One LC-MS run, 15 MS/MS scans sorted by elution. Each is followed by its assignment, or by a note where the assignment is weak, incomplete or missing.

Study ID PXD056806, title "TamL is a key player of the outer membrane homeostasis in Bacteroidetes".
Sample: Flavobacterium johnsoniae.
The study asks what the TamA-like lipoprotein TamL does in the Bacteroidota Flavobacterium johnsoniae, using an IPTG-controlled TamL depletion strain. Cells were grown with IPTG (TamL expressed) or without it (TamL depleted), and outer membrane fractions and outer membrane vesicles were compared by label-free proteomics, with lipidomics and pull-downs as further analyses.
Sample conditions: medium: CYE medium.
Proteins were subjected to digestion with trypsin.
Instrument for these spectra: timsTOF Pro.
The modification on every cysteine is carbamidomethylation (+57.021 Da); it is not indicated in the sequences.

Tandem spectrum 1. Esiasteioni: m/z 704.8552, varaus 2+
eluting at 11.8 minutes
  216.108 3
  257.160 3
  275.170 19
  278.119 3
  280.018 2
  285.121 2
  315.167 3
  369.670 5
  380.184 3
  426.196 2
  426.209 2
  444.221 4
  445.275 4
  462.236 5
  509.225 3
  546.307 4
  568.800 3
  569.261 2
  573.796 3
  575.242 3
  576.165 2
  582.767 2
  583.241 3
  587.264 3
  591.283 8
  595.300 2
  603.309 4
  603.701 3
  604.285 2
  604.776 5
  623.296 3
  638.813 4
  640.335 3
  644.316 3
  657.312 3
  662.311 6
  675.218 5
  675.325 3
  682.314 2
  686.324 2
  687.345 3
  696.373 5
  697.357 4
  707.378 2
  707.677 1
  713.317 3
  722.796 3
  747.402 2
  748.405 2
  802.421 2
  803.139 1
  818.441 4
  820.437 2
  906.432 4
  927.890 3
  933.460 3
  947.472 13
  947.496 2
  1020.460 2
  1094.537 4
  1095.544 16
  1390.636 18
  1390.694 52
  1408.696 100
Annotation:
* 275.17 = y2 +QK
* 445.28 = y4 +AV
* 747.40 = y7 +SNT
* 818.44 = y8 +A
* 947.47 = y9 +E
* 1094.54 = y10 +F
* 640.34 = y12++ +GK
* 315.17 = b3 +EGK
* 462.24 = b4 +F
* 591.28 = b5 +E
* 662.31 = b6 +A
* 257.16 = y2-H2O
* 603.31 = y11-NH3++
* 444.22 = b4-H2O
* 644.32 = b6-H2O
* 623.30 = b12-NH3++
Rank 1: EGKFEASNTAVQK
Assignment confidence: high
Theoretical neutral mass: 1407.6994 Da | Precursor error: -2.5 ppm | Neutral mass: 1407.696 Da | Residues whose order the peaks leave open: G2-K3, S7-T9, A10-V11, Q12-K13

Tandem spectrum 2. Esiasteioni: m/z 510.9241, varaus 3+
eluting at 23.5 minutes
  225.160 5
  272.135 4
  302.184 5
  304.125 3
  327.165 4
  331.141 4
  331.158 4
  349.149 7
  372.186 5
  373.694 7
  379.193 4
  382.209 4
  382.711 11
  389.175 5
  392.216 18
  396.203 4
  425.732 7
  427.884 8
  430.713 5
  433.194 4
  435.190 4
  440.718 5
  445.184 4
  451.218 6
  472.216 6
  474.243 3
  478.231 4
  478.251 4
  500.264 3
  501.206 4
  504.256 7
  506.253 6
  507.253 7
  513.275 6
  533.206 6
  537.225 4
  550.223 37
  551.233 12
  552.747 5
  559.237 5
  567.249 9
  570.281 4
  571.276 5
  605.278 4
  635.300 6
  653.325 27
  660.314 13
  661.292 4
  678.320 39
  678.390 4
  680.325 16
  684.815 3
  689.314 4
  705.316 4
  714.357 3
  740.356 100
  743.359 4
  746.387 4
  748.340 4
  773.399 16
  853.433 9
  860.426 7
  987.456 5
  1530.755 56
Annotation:
* 392.22 = y4
* 506.25 = y5 +N
* 653.33 = y6 +F
* 327.17 = y6++
* 740.36 = y7 +S
* 853.43 = y8 +I
* 272.14 = b2 +RD
* 435.19 = b3 +Y
* 550.22 = b4 +D
* 678.32 = b5 +K
* 396.20 = b6++ +I
* 570.28 = b9++ +SFN
* 533.21 = b4-NH3
* 660.31 = b5-H2O
* 661.29 = b5-NH3
* 773.40 = b6-H2O
* 860.43 = b7-H2O
* 430.71 = b7-H2O++
* 504.26 = b8-H2O++
* 605.28 = b10-NH3++
* 1530.76 = precursor
* 331.14 = int. SFN-H2O
* 349.15 = int. SFN
Rank 1: RDYDKISFNSTGK
Assignment confidence: high
Theoretical neutral mass: 1529.7474 Da | Precursor error: +2.0 ppm | Neutral mass: 1529.750 Da | Residues whose order the peaks leave open: R1-D2, S10-K13

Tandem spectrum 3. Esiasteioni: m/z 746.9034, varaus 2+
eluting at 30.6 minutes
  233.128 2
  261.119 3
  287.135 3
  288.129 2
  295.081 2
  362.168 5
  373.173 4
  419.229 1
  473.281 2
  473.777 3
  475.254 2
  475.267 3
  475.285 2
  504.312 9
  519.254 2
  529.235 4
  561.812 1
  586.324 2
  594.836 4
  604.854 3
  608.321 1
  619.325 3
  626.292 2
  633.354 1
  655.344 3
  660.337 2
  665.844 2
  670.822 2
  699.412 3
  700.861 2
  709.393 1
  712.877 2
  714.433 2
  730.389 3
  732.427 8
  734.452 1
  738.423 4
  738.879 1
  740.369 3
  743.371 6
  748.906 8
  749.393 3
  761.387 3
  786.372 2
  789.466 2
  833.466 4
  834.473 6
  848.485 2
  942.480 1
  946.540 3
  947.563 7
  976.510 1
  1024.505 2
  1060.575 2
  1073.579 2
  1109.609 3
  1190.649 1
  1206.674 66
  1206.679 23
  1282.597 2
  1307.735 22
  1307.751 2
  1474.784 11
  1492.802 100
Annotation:
* 504.31 = y4
* 732.43 = y6 +ID
* 833.47 = y7 +T
* 946.54 = y8 +I
* 473.78 = y8++
* 1109.61 = y9 +Y
* 1206.67 = y10 +P
* 1307.74 = y11 +T
* 287.14 = b3 +GQT
* 660.34 = b6 +PYI
* 761.39 = b7 +T
* 594.84 = y10-H2O++
* 709.39 = y12-H2O++
* 529.24 = b5-H2O
* 743.37 = b7-H2O
* 1492.80 = precursor
* 362.17 = int. TPY
* 475.25 = int. TPYI
Rank 1: GQTPYITIDKQTK
Assignment confidence: high
Theoretical neutral mass: 1491.7933 Da | Precursor error: -0.7 ppm | Neutral mass: 1491.792 Da | Residues whose order the peaks leave open: G1-Q2, I8-D9, K10-K13

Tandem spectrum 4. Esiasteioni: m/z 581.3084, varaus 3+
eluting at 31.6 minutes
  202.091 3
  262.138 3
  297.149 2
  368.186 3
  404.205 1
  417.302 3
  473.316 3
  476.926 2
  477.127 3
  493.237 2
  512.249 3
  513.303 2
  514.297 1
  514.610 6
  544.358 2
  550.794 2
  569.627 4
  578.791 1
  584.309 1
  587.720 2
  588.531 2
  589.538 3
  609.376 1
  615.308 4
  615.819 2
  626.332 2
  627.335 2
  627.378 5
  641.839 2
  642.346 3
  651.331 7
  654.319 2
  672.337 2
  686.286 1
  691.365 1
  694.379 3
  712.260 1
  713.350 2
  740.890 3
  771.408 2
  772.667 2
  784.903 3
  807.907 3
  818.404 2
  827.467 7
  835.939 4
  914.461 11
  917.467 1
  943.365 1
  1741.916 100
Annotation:
* 262.14 = y2 +DK
* 818.40 = y6
* 550.79 = y9++ +GKP
* 615.31 = y10++ +E
* 771.41 = y13++ +LKA
* 835.94 = y14++ +E
* 513.30 = b5
* 642.35 = b6 +E
* 827.47 = b8 +GK
* 740.89 = b13++
* 672.34 = y5-NH3
* 1741.92 = precursor
Rank 1: AELKAEGKPEQIWDK
Assignment confidence: fairly high
Theoretical neutral mass: 1740.9046 Da | Precursor error: -0.7 ppm | Neutral mass: 1740.903 Da | Residues whose order the peaks leave open: L3-A5, G7-K8, E10-W13, D14-K15

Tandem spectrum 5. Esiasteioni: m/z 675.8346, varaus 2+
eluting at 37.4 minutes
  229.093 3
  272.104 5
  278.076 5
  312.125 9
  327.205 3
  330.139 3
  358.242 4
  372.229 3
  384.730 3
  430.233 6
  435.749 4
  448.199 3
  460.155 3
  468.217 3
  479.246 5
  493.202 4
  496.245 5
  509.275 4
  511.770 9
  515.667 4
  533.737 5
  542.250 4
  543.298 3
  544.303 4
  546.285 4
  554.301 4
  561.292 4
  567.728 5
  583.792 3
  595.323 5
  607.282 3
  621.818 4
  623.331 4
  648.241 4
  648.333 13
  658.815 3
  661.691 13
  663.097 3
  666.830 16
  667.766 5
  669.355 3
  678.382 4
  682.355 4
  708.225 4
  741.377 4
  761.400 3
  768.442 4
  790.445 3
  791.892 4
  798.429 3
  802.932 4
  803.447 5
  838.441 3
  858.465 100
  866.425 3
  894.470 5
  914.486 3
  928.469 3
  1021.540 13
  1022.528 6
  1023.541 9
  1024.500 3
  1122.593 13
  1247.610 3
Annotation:
* 561.29 = y5
* 648.33 = y6 +S
* 761.40 = y7 +L
* 858.47 = y8 +P
* 1021.54 = y9 +Y
* 1122.59 = y10 +T
* 229.09 = b2 +NN
* 330.14 = b3 +T
* 493.20 = b4 +Y
* 543.30 = y5-H2O
* 312.13 = b3-H2O
* 666.83 = precursor-H2O++
Rank 1: NNTYPLSVSAER
Assignment confidence: high
Theoretical neutral mass: 1349.6575 Da | Precursor error: -2.1 ppm | Neutral mass: 1349.655 Da | Residues whose order the peaks leave open: V8-R12

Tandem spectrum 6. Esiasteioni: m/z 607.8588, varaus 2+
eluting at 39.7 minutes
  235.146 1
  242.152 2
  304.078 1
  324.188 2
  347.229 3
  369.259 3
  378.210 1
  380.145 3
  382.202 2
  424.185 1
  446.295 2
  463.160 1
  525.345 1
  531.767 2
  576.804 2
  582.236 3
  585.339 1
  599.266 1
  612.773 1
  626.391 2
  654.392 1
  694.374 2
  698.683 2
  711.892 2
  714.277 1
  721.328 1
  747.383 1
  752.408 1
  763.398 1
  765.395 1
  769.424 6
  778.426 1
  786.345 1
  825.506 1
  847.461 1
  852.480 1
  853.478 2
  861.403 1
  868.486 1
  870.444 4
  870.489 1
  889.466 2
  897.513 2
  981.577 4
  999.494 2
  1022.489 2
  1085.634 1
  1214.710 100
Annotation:
* 347.23 = y3 +LSK
* 446.30 = y4 +V
* 747.38 = y7 +GED
* 369.26 = b3 +RIV
* 525.35 = b5 +VG
* 654.39 = b6 +E
* 769.42 = b7 +D
* 868.49 = b8 +V
* 981.58 = b9 +L
* 1214.71 = precursor
Rank 1: RIVVGEDVLSK
Assignment confidence: fairly high
Theoretical neutral mass: 1213.7030 Da | Precursor error: +0.0 ppm | Neutral mass: 1213.703 Da | Residues whose order the peaks leave open: R1-V3, S10-K11

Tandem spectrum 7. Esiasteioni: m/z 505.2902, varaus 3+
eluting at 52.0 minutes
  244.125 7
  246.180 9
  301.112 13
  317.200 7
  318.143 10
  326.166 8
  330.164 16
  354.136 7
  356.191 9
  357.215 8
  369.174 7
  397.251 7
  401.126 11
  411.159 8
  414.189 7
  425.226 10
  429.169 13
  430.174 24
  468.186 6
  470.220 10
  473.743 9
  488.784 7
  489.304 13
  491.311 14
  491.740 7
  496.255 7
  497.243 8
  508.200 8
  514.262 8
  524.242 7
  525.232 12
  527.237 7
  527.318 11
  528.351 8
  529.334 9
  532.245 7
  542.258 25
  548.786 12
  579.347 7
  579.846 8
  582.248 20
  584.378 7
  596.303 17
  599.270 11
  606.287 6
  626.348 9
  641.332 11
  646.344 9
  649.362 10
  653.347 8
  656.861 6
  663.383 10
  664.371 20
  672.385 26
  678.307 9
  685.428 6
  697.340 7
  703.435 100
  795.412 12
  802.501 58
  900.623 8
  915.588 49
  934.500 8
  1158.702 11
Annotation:
* 246.18 = y2 +VK
* 489.30 = y4 +DK
* 703.44 = y6 +TL
* 802.50 = y7 +V
* 915.59 = y8 +L
* 579.35 = y10++ +NQ
* 672.39 = y12++ +GE
* 599.27 = b6
* 584.38 = y5-H2O
* 685.43 = y6-H2O
* 663.38 = y12-H2O++
* 582.25 = b6-NH3
* 301.11 = int. GEN
* 330.16 = int. TLD
* 356.19 = int. NQL
* 357.22 = int. LDK
* 429.17 = int. GENQ
* 579.85 = y10++ M+1
Rank 1: GLGENQLVTLDKVK
Assignment confidence: high
Theoretical neutral mass: 1512.8512 Da | Precursor error: -1.6 ppm | Neutral mass: 1512.849 Da | Residues whose order the peaks leave open: G1-L2, G3-E4, N5-Q6, T9-L10, D11-K12, V13-K14

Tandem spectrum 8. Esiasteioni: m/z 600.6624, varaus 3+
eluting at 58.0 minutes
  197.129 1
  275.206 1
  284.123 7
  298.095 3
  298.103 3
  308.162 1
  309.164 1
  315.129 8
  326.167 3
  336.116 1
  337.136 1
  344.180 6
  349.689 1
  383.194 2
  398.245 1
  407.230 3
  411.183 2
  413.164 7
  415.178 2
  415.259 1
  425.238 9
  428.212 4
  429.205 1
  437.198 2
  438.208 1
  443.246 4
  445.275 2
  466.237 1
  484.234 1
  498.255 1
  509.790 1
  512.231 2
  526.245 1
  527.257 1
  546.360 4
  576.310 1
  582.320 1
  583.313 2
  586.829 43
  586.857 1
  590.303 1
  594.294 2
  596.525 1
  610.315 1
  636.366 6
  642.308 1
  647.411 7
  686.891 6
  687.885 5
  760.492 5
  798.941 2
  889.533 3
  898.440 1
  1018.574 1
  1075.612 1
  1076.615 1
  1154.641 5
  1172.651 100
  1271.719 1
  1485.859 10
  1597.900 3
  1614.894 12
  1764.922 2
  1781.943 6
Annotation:
* 275.21 = y2 +KK
* 546.36 = y5 +SAI
* 647.41 = y6 +T
* 760.49 = y7 +I
* 889.53 = y8 +E
* 445.28 = y8++
* 1018.57 = y9 +E
* 509.79 = y9++
* 1075.61 = y10 +G
* 1172.65 = y11 +P
* 586.83 = y11++
* 1271.72 = y12 +V
* 636.37 = y12++
* 686.89 = y13++ +T
* 1485.86 = y14 +I
* 1614.89 = y15 +E
* 315.13 = b3 +GQE
* 428.21 = b4 +I
* 1154.64 = y11-H2O
* 798.94 = y15-H2O++
* 298.10 = b3-NH3
* 411.18 = b4-NH3
* 512.23 = b5-NH3
* 610.32 = b6-H2O
* 197.13 = int. VP
* 284.12 = int. PGE
* 344.18 = int. EIT
* 383.19 = int. VPGE
* 413.16 = int. PGEE
* 443.25 = int. EITV
* 1076.62 = y10 M+1
Rank 1: GQEITVPGEEITSAIKK
Assignment confidence: high
Theoretical neutral mass: 1798.9676 Da | Precursor error: -1.3 ppm | Neutral mass: 1798.965 Da | Residues whose order the peaks leave open: G1-Q2, S13-I15

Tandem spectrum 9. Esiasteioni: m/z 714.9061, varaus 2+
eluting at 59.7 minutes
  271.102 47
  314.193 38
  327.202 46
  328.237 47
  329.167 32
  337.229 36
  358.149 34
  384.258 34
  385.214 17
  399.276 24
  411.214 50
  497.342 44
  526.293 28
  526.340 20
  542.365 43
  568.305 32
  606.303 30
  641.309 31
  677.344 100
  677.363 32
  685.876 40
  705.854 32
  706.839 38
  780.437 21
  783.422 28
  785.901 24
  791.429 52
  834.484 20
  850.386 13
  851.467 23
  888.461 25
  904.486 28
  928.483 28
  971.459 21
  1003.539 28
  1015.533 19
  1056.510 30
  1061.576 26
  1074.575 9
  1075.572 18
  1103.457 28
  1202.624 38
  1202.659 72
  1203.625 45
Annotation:
* 606.30 = y6
* 677.34 = y7 +A
* 904.49 = y9 +NI
* 1003.54 = y10 +V
* 1074.58 = y11 +A
* 1202.62 = y13 +GA
* 337.23 = b4-H2O
* 1203.63 = y13 M+1
Rank 1: LLGAAVNIASSADVK
Assignment confidence: fairly high
Theoretical neutral mass: 1427.7984 Da | Precursor error: -0.5 ppm | Neutral mass: 1427.798 Da | Residues whose order the peaks leave open: G3-A4, N7-I8, S10-K15

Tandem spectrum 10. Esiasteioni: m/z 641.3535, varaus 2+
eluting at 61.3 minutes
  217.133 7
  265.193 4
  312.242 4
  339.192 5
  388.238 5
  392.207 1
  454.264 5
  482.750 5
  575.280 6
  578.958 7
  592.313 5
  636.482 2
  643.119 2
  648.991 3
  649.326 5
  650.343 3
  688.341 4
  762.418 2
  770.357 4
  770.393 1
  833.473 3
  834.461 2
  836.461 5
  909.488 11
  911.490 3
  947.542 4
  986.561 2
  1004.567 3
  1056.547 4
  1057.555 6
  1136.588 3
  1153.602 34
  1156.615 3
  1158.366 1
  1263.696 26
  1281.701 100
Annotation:
* 649.33 = y7
* 762.42 = y8 +L
* 909.49 = y9 +F
* 1056.55 = y10 +F
* 1153.60 = y11 +P
* 834.46 = b8
* 947.54 = b9 +I
* 1004.57 = b10 +G
* 1136.59 = y11-NH3
* 986.56 = b10-H2O
* 1281.70 = precursor
* 592.31 = int. PFFLS
Rank 1: KPFFLSGGIGMK
Assignment confidence: high
Theoretical neutral mass: 1280.6951 Da | Precursor error: -2.1 ppm | Neutral mass: 1280.692 Da | Residues whose order the peaks leave open: S6-G8, M11-K12

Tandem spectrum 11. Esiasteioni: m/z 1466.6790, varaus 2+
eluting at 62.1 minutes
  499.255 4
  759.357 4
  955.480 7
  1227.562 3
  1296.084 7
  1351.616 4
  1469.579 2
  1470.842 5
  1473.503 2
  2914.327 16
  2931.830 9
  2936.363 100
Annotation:
* 499.26 = y4
* 1227.56 = y11
Rank 1: GAFFANPCYTQIHPTCIPVSGDHQSK
Assignment confidence: low
Neutral mass: 2931.343 Da

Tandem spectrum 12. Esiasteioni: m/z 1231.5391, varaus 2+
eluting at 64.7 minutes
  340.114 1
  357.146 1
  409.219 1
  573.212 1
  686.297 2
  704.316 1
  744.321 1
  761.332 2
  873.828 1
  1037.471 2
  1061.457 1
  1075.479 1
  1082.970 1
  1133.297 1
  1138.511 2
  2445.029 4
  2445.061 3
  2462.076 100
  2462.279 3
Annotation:
* 409.22 = y3 +FSR
* 1037.47 = y8
* 1138.51 = y9 +T
* 704.32 = b7
* 761.33 = b8 +G
* 686.30 = b7-H2O
* 2462.08 = precursor
Rank 1: GEISESTGPSDTYTWNNDVFSR
Assignment confidence: low
Neutral mass: 2461.064 Da

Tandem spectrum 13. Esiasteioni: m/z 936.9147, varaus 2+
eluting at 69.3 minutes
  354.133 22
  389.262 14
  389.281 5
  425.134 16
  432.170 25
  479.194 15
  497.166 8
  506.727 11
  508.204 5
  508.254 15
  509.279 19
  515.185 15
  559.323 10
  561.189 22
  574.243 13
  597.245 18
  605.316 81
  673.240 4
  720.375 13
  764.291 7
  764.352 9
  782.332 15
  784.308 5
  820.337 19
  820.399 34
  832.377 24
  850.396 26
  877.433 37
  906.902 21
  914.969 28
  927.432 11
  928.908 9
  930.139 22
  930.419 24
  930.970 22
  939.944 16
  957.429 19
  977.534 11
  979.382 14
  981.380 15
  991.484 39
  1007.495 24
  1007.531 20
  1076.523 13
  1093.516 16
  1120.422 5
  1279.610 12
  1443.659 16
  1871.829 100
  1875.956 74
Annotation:
* 605.32 = y4
* 820.40 = y6 +TN
* 877.43 = y7 +G
* 991.48 = y8 +N
* 432.17 = b4
* 764.29 = b6-NH3
* 979.38 = b8-NH3
* 508.20 = int. SQEY
Rank 1: SSQEYWTNGTNPWFR
Assignment confidence: fairly high
Theoretical neutral mass: 1871.8227 Da | Precursor error: -4.2 ppm | Neutral mass: 1871.815 Da | Residues whose order the peaks leave open: S1-E4, Y5-T7, T10-N11, P12-R15

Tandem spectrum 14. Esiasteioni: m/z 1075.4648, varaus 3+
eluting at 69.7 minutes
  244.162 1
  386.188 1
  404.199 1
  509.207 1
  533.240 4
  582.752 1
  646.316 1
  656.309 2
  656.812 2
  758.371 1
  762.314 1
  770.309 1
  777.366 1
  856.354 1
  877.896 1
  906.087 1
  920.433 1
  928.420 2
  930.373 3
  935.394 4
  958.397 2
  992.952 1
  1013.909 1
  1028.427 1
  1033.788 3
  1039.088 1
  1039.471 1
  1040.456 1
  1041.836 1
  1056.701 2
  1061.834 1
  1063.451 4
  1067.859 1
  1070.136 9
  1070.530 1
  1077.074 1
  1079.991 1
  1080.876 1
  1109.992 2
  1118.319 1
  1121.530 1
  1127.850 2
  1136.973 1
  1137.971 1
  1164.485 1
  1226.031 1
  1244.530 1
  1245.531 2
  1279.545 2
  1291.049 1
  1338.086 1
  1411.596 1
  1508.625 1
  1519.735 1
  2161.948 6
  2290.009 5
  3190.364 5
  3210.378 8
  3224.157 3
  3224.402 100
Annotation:
* 244.16 = y2 +PK
* 404.20 = y3 +C
* 533.24 = y4 +E
* 646.32 = y5 +I
* 935.39 = y7 +CE
* 1063.45 = y9 +GA
* 1164.49 = y10 +T
* 582.75 = y10++
* 770.31 = y13++ +CTN
* 2161.95 = b19
* 1109.99 = b20++ +G
* 2290.01 = b21 +A
* 386.19 = y3-H2O
* 1013.91 = y18-NH3++
* 777.37 = b14-H2O++
* 1136.97 = b21-NH3++
* 1338.09 = b24-NH3++
* 3224.40 = precursor
Rank 1: VLNMVHQMDLEGFGNCTNTGACEIECPK
Assignment confidence: fairly high
Theoretical neutral mass: 3223.3865 Da | Precursor error: -4.3 ppm | Neutral mass: 3223.373 Da | Residues whose order the peaks leave open: V1-N15, C16-N18, C22-E23, P27-K28

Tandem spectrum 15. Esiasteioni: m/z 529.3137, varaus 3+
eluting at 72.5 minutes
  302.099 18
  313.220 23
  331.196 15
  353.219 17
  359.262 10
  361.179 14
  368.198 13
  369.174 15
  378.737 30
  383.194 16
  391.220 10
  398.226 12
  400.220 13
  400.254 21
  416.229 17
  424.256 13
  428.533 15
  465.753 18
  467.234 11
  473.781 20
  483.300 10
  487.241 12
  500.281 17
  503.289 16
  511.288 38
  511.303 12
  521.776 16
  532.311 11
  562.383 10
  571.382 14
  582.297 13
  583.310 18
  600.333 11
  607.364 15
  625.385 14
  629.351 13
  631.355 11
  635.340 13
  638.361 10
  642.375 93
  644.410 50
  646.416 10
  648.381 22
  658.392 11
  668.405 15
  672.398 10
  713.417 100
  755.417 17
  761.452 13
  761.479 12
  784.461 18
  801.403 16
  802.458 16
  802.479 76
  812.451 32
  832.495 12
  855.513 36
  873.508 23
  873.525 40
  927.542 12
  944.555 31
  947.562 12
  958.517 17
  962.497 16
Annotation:
* 359.26 = y3 +LVK
* 644.41 = y5 +WV
* 802.48 = y7 +GT
* 873.53 = y8 +A
* 944.56 = y9 +A
* 642.38 = b6
* 713.42 = b7 +A
* 784.46 = b8 +A
* 855.51 = y8-H2O
* 927.54 = y9-NH3
* 511.29 = b5-H2O
* 500.28 = int. TWVL
Rank 1: KAESLIAAGTWVLVK
Assignment confidence: fairly high
Theoretical neutral mass: 1584.9239 Da | Precursor error: -2.9 ppm | Neutral mass: 1584.919 Da | Residues whose order the peaks leave open: K1-I6, G9-T10, W11-V12, L13-K15